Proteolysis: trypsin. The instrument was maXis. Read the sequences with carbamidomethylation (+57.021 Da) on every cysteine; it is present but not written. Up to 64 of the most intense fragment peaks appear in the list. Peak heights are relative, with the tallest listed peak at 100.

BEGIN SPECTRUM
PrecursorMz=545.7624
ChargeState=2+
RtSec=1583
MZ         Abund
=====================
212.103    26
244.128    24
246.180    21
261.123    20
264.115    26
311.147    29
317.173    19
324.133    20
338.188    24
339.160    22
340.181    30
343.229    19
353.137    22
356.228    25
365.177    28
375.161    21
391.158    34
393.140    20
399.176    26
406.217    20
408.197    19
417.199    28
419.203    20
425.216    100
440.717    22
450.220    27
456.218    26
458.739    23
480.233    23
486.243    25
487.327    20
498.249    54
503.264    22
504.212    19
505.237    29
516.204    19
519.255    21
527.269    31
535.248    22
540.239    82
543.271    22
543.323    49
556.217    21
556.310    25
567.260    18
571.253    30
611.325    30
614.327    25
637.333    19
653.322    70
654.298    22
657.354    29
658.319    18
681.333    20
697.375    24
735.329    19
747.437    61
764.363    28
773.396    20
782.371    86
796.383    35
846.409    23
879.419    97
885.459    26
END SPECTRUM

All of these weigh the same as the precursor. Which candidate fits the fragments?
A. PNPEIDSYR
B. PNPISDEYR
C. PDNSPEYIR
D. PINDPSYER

A, sequence PNPEIDSYR.

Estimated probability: 0.99
Assigned peaks:
338.188  y2
425.216  y3
540.239  y4
653.322  y5
782.371  y6
879.419  y7
212.103  b2
764.363  y6-18
735.329  b7-18